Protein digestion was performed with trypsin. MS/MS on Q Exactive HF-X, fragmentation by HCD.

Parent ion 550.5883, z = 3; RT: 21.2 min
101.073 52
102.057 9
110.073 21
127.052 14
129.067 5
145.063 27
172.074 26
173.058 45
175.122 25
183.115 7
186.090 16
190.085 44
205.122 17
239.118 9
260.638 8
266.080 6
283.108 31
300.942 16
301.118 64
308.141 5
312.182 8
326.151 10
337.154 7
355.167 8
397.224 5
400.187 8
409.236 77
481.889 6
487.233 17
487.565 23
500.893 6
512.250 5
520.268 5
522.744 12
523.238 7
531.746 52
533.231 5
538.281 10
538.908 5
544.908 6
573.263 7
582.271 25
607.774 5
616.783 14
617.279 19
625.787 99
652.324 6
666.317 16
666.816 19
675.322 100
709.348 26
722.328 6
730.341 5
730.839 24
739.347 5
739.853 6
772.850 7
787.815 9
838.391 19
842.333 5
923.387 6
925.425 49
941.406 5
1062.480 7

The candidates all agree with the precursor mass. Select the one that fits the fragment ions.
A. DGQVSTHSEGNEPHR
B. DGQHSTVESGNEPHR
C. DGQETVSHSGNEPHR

A, namely DGQVSTHSEGNEPHR.

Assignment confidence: very strong
Fragment assignments: 675.322 y12++, 625.787 y11++, 409.236 y3, 301.118 b3, 101.073 imm Q, 531.746 y9++, 925.425 y8, 173.058 b2, 283.108 b3-H2O, 145.063 a2, 172.074 internal GN, 709.348 y6, 582.271 y10++, 175.122 y1, 730.839 y13-NH3++, 110.073 imm H, 617.279 y11-NH3++, 666.816 y12-H2O++ isotope, 838.391 y7, 205.122 y3++, 186.090 internal GQ, 666.317 y12-H2O++, 616.783 y11-H2O++, 522.744 y9-H2O++, 538.281 y4, 326.151 internal STH, 239.118 internal TH, 102.057 imm E, 312.182 y2, 400.187 b4, 260.638 y4-H2O++, 1062.480 y9, 573.263 y10-H2O++, 523.238 y9-NH3++, 652.324 y5, 544.908 precursor-NH3+++, 739.853 y13++ isotope, 308.141 internal STH-H2O, 730.341 y13-H2O++, 520.268 y4-H2O, 941.406 b9, 739.347 y13++